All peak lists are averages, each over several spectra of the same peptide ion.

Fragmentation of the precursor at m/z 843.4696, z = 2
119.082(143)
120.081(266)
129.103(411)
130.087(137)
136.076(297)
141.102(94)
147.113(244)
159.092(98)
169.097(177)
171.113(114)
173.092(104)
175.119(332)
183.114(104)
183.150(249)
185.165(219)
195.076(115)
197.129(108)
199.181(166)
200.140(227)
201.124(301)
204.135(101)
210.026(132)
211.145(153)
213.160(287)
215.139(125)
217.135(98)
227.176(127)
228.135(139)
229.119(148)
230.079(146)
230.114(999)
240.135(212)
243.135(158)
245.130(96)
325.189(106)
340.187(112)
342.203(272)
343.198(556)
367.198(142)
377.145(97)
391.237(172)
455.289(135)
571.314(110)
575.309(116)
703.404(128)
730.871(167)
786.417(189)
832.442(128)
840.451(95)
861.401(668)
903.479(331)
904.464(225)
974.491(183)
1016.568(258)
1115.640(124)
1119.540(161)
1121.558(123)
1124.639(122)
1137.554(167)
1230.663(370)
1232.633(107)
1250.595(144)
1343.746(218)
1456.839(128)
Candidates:
1. TQLIDVIAEKAELS[Formyl]K [98%]
Modifications: formylation on S14; Formula: C74H128N18O26; Calculated monoisotopic mass: 1684.9247 Da; Intensity explained: 37%; Cleavages seen: 10 of 14; Protein: DNA-binding protein HU-alpha (hupA, P0ACF0); Organism: Escherichia coli; Residues the ladder does not order: T1-Q2, A11-S14
Annotated peaks:
119.082(143) (?)
120.081(266) (?)
129.103(411) (y1-H2O)
130.087(137) (y1-NH3)
136.076(297) (?)
141.102(94) (?)
147.113(244) (y1)
159.092(98) (?)
169.097(177) (?)
171.113(114) (?)
173.092(104) (?)
175.119(332) (?)
183.114(104) (?)
183.150(249) (?)
185.165(219) (?)
195.076(115) (?)
197.129(108) (?)
199.181(166) (?)
200.140(227) (?)
201.124(301) (?)
204.135(101) (?)
210.026(132) (?)
211.145(153) (?)
213.160(287) (?)
215.139(125) (?)
217.135(98) (?)
227.176(127) (?)
228.135(139) (?)
229.119(148) (?)
230.079(146) (?)
230.114(999) (b2)
240.135(212) (?)
243.135(158) (?)
245.130(96) (?)
325.189(106) (b3-H2O)
340.187(112) (?)
342.203(272) (int(LID))
343.198(556) (b3)
367.198(142) (?)
377.145(97) (?)
391.237(172) (?)
455.289(135) (?)
571.314(110) (b5)
575.309(116) (y5)
703.404(128) (y6)
730.871(167) (?)
786.417(189) (?)
832.442(128) (y7)
840.451(95) (?)
861.401(668) (?)
903.479(331) (y8)
904.464(225) (?)
974.491(183) (?)
1016.568(258) (y9)
1115.640(124) (y10)
1119.540(161) (?)
1121.558(123) (?)
1124.639(122) (?)
1137.554(167) (?)
1230.663(370) (y11)
1232.633(107) (?)
1250.595(144) (?)
1343.746(218) (y12)
1456.839(128) (y13)

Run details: Taxon: Escherichia coli. Fragmentation = HCD.